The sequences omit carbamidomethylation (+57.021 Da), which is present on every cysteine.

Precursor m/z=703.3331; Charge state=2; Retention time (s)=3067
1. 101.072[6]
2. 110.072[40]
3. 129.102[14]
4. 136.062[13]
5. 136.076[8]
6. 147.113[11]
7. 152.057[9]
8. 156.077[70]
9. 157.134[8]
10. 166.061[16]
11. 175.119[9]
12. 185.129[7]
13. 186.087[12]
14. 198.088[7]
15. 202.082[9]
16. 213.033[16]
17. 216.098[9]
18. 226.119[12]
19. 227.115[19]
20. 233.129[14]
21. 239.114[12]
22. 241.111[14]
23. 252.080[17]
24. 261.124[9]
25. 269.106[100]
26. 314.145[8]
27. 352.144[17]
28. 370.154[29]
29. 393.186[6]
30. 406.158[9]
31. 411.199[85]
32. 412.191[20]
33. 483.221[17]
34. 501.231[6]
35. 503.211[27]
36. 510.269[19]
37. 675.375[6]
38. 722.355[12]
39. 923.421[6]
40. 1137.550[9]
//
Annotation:
- 156.077: y1 +H
- 227.115: y2 +A
- 314.145: y3 +S
- 411.199: y4 +P
- 510.269: y5 +V
- 722.355: y7 +PD
- 923.421: y9 +NS
- 1137.550: y11 +TI
- 269.106: b2 +MH
- 370.154: b3 +T
- 393.186: y4-H2O
- 352.144: b3-H2O
- 241.111: a2
- 202.082: int. NS
- 239.114: int. HT
- 110.072: imm(H)
Suggested sequence: MHTINSPDVPSAH
Confidence: 0.99
Other candidates: n/a
Molecular formula: C59H92N18O20S
Theoretical neutral mass: 1404.6456 Da
Error: +4.3 ppm
Intensity explained: 62%
Backbone bonds with an ion: 9 of 12
Protein: Probable galaptin lec-8 (lec-8, Q09610)
Location: 1-13
Species: Caenorhabditis elegans
Observed mass: 1404.652 Da
Specificity: one end was not made by the enzyme
Residues the ladder does not order: M1-H2, N5-S6, P7-D8

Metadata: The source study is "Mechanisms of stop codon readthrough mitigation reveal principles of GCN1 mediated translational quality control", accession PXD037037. The study's record names Caenorhabditis elegans and Homo sapiens. Enzyme used for proteolysis: trypsin. The measurements used Q Exactive HF as the mass spectrometer and HCD for fragmentation.